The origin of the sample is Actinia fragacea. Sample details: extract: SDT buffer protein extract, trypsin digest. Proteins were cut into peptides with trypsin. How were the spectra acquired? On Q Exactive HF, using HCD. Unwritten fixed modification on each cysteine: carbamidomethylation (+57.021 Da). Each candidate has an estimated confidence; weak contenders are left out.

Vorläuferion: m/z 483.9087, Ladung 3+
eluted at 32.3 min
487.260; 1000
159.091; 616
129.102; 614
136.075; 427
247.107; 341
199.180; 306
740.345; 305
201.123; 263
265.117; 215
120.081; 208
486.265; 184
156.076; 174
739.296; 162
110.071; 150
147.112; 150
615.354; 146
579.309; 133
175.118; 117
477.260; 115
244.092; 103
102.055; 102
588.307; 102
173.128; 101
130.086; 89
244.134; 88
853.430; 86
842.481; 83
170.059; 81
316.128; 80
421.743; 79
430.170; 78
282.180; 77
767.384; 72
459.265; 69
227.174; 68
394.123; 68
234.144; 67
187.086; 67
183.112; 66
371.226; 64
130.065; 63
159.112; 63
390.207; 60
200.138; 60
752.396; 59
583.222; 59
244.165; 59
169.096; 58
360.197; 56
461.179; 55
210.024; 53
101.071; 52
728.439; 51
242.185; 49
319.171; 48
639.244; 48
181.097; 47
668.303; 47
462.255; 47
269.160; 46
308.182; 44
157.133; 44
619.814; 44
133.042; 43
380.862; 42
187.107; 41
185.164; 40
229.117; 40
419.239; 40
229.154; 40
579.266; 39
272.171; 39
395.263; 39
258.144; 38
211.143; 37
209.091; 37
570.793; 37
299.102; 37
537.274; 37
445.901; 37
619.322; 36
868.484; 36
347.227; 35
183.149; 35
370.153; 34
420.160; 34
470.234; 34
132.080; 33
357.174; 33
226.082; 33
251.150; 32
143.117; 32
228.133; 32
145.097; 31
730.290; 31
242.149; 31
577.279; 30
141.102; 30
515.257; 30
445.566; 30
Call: EYWENLKPASGR
Est. probability: 99%
Modifications: none
Elemental formula: C65H96N18O20
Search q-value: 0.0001
Labelled peaks:
| m/z | ion |
|---|---|
| 102.06 | a1 |
| 136.08 | immonium Y |
| 159.09 | immonium W |
| 175.12 | y1 |
| 244.13 | y5^2 |
| 265.12 | a2 |
| 308.18 | y6^2 |
| 319.17 | y3 |
| 357.17 | int ENL |
| 390.21 | y4 |
| 421.74 | y8^2 |
| 430.17 | int WEN |
| 461.18 | b3-H2O |
| 470.23 | y5-NH3 |
| 477.26 | y9-H2O^2 |
| 486.27 | y9^2 |
| 487.26 | y5 |
| 570.79 | y10-NH3^2 |
| 579.31 | y10^2 |
| 615.35 | y6 |
| 728.44 | y7 |
| 842.48 | y8 |